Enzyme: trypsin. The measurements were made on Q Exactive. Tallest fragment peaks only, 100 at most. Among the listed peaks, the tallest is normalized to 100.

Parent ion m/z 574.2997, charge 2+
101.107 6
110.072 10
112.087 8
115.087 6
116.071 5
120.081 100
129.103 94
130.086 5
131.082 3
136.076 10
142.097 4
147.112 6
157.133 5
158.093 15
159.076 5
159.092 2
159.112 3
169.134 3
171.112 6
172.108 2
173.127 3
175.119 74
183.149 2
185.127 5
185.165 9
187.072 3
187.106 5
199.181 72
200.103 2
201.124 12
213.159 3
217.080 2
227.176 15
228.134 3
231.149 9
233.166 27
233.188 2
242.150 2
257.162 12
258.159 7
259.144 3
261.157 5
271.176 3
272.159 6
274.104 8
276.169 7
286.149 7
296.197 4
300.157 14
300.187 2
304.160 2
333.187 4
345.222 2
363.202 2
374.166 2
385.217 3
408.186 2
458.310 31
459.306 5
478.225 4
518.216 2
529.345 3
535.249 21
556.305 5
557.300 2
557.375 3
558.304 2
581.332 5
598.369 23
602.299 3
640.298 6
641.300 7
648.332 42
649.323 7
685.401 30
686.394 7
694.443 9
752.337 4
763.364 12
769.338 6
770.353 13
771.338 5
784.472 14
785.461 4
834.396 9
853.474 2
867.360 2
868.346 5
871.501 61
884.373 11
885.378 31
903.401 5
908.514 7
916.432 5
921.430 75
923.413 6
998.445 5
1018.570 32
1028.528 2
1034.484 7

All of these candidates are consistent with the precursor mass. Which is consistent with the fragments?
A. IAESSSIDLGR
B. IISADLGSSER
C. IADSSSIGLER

Option B: IISADLGSSER.

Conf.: secure
What each peak is: 175.12 (y1); 304.16 (y2); 478.23 (y4); 535.25 (y5); 648.33 (y6); 763.36 (y7); 834.40 (y8); 921.43 (y9); 227.18 (b2); 158.09 (y1-NH3); 286.15 (y2-H2O); 374.17 (y3-NH3); 518.22 (y5-NH3); 296.20 (b3-H2O); 199.18 (a2); 272.16 (internal-ISA); 274.10 (internal-SAD); 300.16 (internal-ADL); 112.09 (immonium R-NH3)